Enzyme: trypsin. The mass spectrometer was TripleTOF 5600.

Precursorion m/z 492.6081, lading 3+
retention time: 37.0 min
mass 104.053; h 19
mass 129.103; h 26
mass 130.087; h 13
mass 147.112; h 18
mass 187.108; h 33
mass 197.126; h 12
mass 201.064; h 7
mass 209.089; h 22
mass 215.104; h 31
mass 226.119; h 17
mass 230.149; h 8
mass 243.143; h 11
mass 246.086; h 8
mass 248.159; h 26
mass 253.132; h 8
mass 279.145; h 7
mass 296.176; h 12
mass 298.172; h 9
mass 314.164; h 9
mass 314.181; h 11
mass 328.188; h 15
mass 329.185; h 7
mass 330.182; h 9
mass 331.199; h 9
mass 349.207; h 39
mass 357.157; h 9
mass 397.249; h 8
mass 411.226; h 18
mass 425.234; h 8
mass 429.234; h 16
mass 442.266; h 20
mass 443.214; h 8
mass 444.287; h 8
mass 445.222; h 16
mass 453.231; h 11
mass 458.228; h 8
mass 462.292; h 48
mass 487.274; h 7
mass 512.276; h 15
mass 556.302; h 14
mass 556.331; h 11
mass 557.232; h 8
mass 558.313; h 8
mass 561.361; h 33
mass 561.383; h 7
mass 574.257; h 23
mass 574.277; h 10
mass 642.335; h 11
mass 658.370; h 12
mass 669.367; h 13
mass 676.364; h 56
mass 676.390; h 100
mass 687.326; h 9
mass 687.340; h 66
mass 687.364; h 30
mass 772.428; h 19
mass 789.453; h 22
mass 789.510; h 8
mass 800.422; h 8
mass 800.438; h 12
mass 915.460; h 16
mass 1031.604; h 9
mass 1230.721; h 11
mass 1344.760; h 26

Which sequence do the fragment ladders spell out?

The neutral mass of the precursor (m/z 492.6081, 3+) is 1474.802 Da.

y-ion series, C-terminus onward, starting at 19.018 (water plus a proton):
y1 147.112: +128.094 = K
y2 248.159: +101.047 = T
y3 349.207: +101.048 = T
y4 462.292: +113.085 = L/I
y5 561.361: +99.069 = V
y6 676.390: +115.029 = D
y? 1031.604: +355.214 = an unassigned stretch
y? 1230.721: +199.117 = a gap that could be A + K
y? 1344.760: +114.039 = N
Final y -> MH+: 131.05 = M

b series, N-terminal end first, starting from the mass of a proton (1.007):
b2 246.086: +245.079 = a gap that could be M + N
b4 445.222: +199.136 = a gap that could be A + K
b5 574.257: +129.035 = E
b6 687.340: +113.083 = L/I
b7 800.438: +113.098 = L/I
b8 915.460: +115.022 = D

Together the steps give MN<gap 199.136>ELLDVLTTK, with each open stretch written as its mass. L stands for leucine or isoleucine, which have the same mass.

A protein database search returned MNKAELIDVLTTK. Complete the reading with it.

199.136 = KA (calculated 199.132)
Total: 1474.807 Da calculated, 1474.802 Da from the precursor.

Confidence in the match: 99%
What each peak is: 104.053 (immonium M) | 129.103 (y1-H2O) | 130.087 (y1-NH3) | 147.112 (y1) | 187.108 (internal DV-CO) | 215.104 (internal DV) | 230.149 (y2-H2O) | 243.143 (internal NK) | 246.086 (b2) | 248.159 (y2) | 314.181 (internal NKA) | 328.188 (internal IDV) | 330.182 (y6-NH3 2+) | 331.199 (y3-H2O) | 349.207 (y3) | 357.157 (b3-NH3) | 429.234 (internal DVLT) | 442.266 (internal KAEL) | 444.287 (y4-H2O) | 445.222 (b4) | 458.228 (b8 2+) | 462.292 (y4) | 557.232 (b5-NH3) | 561.361 (y5) | 574.257 (b5) | 658.370 (y6-H2O) | 676.390 (y6) | 687.340 (b6) | 800.438 (b7) | 915.460 (b8) | 1031.604 (y9) | 1230.721 (y11) | 1344.760 (y12)